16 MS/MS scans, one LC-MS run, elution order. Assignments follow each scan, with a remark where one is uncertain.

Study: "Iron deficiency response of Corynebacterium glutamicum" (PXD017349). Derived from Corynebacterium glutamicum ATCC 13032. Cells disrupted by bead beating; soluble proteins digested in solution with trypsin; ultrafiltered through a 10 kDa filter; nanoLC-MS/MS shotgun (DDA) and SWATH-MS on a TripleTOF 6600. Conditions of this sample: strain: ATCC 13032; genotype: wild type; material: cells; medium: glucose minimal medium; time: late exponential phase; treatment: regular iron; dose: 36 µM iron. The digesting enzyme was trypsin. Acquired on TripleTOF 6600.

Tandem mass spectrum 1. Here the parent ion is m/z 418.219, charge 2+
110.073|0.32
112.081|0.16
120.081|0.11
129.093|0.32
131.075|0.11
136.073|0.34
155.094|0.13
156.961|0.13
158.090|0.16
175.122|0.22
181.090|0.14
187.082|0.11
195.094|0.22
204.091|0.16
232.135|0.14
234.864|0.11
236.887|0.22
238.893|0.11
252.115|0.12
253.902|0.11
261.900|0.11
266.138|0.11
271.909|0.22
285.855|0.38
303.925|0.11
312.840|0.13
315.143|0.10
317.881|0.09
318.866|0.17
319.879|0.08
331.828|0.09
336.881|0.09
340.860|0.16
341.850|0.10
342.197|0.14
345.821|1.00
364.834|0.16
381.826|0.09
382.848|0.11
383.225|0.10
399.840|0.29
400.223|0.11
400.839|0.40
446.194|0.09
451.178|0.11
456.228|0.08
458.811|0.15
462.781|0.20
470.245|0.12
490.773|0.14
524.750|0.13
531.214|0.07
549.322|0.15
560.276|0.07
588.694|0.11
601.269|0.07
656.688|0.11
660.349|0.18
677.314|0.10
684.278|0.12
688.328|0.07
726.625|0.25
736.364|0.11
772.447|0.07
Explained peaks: none
Leading candidate: none found

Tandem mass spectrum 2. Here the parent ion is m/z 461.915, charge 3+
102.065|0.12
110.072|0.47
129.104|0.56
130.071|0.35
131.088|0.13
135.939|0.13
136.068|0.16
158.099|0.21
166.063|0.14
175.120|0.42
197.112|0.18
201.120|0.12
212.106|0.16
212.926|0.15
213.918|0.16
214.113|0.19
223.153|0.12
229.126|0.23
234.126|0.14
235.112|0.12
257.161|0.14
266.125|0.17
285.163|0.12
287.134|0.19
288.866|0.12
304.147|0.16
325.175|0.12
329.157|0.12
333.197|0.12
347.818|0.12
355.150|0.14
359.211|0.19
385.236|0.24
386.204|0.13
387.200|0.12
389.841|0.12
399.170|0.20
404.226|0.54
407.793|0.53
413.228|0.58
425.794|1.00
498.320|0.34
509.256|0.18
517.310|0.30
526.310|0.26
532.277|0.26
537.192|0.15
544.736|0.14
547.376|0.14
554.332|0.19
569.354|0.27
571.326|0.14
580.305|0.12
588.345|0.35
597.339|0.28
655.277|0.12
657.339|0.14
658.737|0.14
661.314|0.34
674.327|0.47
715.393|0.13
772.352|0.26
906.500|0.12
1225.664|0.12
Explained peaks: y1 +R at 175.120 | y4 +GTA at 404.226 | y5 +L at 517.310 | y6 +A at 588.345 | b5 at 509.256 | y2-NH3 at 229.126 | y4-NH3 at 387.200 | y6-NH3 at 571.326 | immonium H at 110.072
Leading candidate: DKHGATVSALGTAR
ID confidence: 85%
Monoisotopic mass: 1382.7266 Da
Backbone bonds with an ion: 5 of 13
Organism: Corynebacterium glutamicum
Likely interfering peptide: GRAQIAQEEVER [z=3] - b4 at 413.228 | b5 at 526.310 | y4 at 532.277 | y5 at 661.314

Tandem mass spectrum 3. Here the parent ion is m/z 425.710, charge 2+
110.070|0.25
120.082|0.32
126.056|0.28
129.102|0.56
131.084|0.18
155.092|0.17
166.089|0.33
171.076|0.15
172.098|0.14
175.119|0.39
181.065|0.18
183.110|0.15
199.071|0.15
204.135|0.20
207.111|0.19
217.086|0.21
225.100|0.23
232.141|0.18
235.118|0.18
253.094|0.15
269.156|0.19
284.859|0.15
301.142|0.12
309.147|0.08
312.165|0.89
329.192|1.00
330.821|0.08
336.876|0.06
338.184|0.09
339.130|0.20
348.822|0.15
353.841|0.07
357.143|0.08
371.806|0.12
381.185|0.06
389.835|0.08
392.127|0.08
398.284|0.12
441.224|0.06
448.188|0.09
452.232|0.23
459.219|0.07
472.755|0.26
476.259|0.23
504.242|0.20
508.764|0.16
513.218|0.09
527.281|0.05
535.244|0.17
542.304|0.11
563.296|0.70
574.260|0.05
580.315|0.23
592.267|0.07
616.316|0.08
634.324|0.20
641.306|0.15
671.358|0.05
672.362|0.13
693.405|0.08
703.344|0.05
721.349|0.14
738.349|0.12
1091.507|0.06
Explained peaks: y1 +R at 175.119 | y2 +G at 232.141 | y3 +P at 329.192 | y4 +F at 476.259 | y5 +S at 563.296 | y6 +A at 634.324 | y7 +S at 721.349 | y3-NH3 at 312.165 | y6-H2O at 616.316 | y7-H2O at 703.344 | b2-H2O at 199.071 | b4-H2O at 357.143 | immonium F at 120.082
Leading candidate: ESASFPGR
ID confidence: 90%
Monoisotopic mass: 849.3981 Da
Backbone bonds with an ion: 7 of 7
Organism: Corynebacterium glutamicum

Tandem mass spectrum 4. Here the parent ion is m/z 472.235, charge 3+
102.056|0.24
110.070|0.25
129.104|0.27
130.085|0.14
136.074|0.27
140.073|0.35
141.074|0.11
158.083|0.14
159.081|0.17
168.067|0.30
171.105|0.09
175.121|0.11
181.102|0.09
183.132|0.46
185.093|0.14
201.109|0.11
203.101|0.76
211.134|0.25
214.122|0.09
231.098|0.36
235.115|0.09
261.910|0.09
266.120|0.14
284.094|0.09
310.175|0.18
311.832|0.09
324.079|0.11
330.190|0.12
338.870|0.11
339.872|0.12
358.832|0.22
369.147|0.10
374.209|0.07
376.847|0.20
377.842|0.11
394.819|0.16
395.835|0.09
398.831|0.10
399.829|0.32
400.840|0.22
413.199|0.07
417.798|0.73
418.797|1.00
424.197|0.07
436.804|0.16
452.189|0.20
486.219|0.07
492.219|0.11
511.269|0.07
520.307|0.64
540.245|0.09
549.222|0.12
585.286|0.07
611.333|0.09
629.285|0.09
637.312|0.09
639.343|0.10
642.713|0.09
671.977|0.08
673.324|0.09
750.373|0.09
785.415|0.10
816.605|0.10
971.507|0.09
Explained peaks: y2 +YK at 310.175 | y4 +PL at 520.307 | y9 at 971.507 | b2 +TE at 231.098 | y1-H2O at 129.104 | y1-NH3 at 130.085 | a2 at 203.101 | internal PLY at 374.209 | internal HPLY at 511.269 | immonium E at 102.056 | immonium H at 110.070 | immonium Y at 136.074
Leading candidate: TEVNGEGAHPLYK
ID confidence: 55%

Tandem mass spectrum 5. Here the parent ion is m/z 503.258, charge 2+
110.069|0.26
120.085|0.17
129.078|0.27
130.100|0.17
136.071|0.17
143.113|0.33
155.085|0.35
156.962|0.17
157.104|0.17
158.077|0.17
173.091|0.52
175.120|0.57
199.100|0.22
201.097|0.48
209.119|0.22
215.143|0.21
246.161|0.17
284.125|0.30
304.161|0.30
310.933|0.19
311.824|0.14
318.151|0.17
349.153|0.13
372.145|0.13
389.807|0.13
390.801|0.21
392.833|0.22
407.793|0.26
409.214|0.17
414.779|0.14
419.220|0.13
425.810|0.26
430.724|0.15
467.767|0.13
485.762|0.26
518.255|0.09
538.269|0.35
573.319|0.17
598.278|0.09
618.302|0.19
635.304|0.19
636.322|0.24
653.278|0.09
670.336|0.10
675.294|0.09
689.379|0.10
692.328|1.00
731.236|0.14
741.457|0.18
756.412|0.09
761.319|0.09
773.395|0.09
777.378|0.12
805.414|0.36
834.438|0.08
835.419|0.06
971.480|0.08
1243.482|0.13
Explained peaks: y1 +R at 175.120 | y3 +YA at 409.214 | y4 +E at 538.269 | y5 +P at 635.304 | y6 +G at 692.328 | y7 +L at 805.414 | y6-NH3 at 675.294 | a2 at 173.091
Leading candidate: AELGPEYAR
ID confidence: 90%
Monoisotopic mass: 1004.4927 Da
Backbone bonds with an ion: 6 of 8
Organism: Corynebacterium glutamicum

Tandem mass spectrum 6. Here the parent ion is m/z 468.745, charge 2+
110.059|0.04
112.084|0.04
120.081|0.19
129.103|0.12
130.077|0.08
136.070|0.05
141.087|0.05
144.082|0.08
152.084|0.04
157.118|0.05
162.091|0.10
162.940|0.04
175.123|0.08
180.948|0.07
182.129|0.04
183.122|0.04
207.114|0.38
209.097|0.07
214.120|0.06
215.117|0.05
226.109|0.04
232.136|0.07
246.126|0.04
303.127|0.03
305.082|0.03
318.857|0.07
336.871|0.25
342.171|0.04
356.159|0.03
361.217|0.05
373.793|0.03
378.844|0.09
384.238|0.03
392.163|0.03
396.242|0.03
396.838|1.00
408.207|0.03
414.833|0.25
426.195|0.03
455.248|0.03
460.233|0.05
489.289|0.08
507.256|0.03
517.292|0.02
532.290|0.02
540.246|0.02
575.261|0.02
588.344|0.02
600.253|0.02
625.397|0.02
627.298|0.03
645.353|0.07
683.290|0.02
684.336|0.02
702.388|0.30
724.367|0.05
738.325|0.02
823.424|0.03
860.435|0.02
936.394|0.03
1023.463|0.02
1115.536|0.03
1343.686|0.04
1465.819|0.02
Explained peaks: y3 +VSR at 361.217 | y5 +VQ at 588.344 | y7 +GG at 702.388 | a2 at 207.114 | precursor-NH3²⁺ at 460.233 | internal GGV at 214.120 | immonium F at 120.081
Leading candidate: SFGGVQVSR
ID confidence: 30%

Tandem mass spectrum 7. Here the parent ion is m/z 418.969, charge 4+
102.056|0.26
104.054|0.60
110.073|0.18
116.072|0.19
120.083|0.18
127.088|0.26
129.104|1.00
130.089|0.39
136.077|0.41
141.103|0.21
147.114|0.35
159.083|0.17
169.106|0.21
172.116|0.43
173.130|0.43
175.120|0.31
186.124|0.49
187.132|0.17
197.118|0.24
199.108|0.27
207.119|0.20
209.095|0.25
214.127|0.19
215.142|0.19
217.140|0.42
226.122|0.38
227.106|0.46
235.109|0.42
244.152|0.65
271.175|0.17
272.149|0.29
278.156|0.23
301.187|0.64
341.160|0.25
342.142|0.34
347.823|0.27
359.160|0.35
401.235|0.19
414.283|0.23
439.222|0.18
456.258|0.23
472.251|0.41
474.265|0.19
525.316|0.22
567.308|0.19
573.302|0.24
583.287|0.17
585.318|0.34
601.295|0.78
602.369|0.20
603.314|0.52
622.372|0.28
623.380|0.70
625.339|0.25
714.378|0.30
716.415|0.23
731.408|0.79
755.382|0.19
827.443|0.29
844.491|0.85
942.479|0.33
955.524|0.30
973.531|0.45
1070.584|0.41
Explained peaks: y1 +K at 147.114 | y5 at 602.369 | y6 +E at 731.408 | y7 +L at 844.491 | y8 +E at 973.531 | y9 +P at 1070.584 | y1-H2O at 129.104 | y6-NH3 at 714.378 | y8-H2O at 955.524 | b3-H2O at 342.142 | a2 at 217.140 | internal DKD at 359.160 | internal LEGR at 456.258 | immonium E at 102.056 | immonium M at 104.054
Leading candidate: MLDKDPELEGRLEK
ID confidence: 90%
Monoisotopic mass: 1671.8502 Da
Backbone bonds with an ion: 6 of 13
Organism: Corynebacterium glutamicum

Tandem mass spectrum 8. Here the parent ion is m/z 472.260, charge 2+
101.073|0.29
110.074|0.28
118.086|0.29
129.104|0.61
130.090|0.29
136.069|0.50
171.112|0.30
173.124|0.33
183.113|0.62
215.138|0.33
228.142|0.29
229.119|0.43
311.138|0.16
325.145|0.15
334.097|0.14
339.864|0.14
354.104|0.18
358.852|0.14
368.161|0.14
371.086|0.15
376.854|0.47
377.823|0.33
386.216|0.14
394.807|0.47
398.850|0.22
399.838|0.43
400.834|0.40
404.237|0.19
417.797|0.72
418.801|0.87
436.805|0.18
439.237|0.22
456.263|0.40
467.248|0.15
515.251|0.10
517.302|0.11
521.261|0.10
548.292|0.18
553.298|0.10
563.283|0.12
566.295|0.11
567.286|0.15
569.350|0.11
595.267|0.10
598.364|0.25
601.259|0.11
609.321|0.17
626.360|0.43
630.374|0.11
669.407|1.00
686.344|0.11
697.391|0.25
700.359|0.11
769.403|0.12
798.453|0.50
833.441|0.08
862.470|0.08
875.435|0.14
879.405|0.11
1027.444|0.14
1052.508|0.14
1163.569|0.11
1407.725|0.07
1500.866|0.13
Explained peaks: y1 +V at 118.086 | b2 +AR at 228.142 | b4 +VE at 456.263 | b5 +I at 569.350 | b6 +G at 626.360 | b7 +A at 697.391 | y2-H2O at 229.119 | b4-NH3 at 439.237 | a6 at 598.364 | a7 at 669.407
Leading candidate: ARVEIGAEV
ID confidence: 80%

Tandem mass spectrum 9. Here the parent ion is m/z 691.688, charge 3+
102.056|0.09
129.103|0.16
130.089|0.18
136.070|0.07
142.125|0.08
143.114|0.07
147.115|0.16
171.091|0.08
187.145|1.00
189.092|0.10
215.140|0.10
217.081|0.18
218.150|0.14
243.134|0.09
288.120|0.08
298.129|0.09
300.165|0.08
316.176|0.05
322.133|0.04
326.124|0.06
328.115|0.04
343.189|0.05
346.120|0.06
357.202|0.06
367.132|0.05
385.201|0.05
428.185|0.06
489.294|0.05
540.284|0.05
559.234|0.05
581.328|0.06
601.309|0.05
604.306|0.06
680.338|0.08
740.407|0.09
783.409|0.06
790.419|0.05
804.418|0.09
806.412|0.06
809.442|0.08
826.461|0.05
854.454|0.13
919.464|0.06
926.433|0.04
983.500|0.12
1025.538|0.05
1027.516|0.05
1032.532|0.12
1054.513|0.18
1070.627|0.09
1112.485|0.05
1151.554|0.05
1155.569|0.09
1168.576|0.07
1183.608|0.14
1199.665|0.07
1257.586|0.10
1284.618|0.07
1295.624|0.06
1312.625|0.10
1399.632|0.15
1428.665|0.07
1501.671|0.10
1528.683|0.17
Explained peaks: y1 +K at 147.115 | y2 +A at 218.150 | y10 at 1070.627 | y11 +E at 1199.665 | b2 +TL at 215.140 | y1-H2O at 129.103 | y1-NH3 at 130.089 | y8-NH3 at 826.461 | b17-H2O²⁺ at 919.464 | a2 at 187.145 | immonium E at 102.056
Leading candidate: TLTDEEANEARLQAAELAK
ID confidence: 90%
Monoisotopic mass: 2072.0386 Da
Backbone bonds with an ion: 5 of 18
Organism: Corynebacterium glutamicum

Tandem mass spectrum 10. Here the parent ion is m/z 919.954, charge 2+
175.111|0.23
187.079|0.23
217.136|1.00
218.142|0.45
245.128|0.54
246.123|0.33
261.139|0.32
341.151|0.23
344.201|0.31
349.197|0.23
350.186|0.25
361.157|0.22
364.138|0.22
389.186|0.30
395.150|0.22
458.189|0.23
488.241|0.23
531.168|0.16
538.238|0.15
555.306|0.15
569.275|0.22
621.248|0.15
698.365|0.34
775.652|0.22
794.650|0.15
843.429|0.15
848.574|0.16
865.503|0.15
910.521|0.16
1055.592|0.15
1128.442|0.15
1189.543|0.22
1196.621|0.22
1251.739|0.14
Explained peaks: none
Leading candidate: unknown

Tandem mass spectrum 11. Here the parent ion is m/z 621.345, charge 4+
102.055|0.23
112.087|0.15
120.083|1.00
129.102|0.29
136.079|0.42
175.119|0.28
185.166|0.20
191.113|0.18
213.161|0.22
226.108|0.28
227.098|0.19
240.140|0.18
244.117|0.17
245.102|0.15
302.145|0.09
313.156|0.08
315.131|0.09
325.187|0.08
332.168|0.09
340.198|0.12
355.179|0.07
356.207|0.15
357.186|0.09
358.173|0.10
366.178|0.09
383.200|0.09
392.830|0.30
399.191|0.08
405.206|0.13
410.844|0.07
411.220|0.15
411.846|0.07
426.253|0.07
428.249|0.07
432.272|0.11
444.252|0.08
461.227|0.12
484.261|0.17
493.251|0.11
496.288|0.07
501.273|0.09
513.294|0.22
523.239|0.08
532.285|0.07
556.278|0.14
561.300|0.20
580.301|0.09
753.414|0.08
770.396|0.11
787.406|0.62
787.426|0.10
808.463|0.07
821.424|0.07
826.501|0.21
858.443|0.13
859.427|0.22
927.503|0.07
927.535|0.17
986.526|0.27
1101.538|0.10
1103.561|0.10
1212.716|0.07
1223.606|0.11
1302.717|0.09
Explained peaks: none
Leading candidate: no peptide assigned

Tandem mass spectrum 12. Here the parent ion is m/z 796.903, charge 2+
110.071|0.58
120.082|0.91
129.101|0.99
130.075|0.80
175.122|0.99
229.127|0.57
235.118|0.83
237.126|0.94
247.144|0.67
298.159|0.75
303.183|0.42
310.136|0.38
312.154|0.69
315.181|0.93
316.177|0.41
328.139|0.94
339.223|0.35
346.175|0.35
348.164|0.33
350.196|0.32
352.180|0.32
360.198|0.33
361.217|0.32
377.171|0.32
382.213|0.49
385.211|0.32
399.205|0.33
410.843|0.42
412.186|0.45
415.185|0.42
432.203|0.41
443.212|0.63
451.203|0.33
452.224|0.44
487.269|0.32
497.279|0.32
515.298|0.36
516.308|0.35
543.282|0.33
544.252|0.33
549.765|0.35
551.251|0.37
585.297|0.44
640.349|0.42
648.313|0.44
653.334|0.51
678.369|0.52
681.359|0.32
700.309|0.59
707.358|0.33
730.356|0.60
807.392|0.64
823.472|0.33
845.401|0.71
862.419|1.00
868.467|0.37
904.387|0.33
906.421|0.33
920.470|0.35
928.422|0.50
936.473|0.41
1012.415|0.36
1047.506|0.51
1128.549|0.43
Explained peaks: none
Leading candidate: unassigned

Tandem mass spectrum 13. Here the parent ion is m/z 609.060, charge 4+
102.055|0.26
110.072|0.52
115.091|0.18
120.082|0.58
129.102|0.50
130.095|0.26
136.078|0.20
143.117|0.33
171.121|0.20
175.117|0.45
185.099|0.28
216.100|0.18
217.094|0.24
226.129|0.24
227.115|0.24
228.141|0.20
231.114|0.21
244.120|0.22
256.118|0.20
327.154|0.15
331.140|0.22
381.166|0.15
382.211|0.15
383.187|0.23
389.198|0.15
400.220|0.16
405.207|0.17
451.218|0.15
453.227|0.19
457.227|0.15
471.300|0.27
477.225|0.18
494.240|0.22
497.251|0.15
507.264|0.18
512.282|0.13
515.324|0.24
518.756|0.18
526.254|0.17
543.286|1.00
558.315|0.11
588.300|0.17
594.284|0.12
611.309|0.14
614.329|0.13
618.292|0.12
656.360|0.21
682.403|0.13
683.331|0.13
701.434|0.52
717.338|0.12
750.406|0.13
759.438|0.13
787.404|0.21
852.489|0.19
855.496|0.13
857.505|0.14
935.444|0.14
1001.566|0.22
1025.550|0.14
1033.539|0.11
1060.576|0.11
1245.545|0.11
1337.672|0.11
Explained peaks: y1 +R at 175.117 | y9 at 1060.576 | b5 at 543.286 | b6 +L at 656.360 | b7 +M at 787.404 | b2-H2O at 226.129 | b2-NH3 at 227.115 | b5-NH3 at 526.254 | immonium E at 102.055 | immonium H at 110.072
Leading candidate: SRIADLMSELQEAHNEIHALR
ID confidence: 50%

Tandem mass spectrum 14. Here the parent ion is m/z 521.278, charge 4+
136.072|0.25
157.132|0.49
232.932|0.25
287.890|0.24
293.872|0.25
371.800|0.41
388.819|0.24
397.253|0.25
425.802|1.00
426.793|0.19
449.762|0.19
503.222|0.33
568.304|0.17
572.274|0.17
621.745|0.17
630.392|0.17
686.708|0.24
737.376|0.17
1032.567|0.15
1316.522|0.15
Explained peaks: none
Leading candidate: unassigned

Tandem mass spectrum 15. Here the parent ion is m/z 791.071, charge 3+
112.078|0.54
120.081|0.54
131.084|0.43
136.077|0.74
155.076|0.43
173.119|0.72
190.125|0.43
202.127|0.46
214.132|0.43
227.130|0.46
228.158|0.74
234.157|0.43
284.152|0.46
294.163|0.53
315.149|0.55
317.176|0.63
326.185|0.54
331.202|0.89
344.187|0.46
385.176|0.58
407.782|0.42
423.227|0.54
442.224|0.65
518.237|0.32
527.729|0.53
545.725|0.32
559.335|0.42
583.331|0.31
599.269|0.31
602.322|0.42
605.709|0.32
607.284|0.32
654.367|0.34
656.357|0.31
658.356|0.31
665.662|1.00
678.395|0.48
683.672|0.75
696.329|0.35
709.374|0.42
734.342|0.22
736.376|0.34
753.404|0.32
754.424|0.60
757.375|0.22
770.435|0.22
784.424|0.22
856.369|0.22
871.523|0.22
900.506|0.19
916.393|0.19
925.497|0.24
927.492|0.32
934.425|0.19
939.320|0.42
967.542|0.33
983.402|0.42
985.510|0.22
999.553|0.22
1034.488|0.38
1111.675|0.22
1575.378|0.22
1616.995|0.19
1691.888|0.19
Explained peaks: y6 at 656.357 | y7 +P at 753.404 | y9 +TL at 967.542 | b8 at 1034.488 | y4-H2O at 442.224 | y7-NH3 at 736.376 | immonium F at 120.081
Leading candidate: ETDKWINFPWSTLPPVEPSK
ID confidence: 90%
Monoisotopic mass: 2370.1896 Da
Backbone bonds with an ion: 4 of 19
Organism: Corynebacterium glutamicum

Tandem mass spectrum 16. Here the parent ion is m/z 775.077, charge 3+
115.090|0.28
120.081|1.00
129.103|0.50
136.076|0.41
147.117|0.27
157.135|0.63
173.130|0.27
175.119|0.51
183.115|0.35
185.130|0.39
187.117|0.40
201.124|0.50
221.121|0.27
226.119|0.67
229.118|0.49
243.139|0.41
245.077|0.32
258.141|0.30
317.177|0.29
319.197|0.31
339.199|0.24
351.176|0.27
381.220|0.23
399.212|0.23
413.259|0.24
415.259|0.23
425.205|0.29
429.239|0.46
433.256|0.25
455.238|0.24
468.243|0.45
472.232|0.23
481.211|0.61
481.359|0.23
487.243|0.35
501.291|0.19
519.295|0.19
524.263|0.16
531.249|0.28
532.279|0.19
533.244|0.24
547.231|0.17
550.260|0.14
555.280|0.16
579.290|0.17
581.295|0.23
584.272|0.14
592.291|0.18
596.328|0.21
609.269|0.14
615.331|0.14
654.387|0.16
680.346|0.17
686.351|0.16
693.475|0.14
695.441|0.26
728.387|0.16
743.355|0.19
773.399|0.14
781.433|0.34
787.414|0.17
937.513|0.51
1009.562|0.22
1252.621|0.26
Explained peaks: none
Leading candidate: unassigned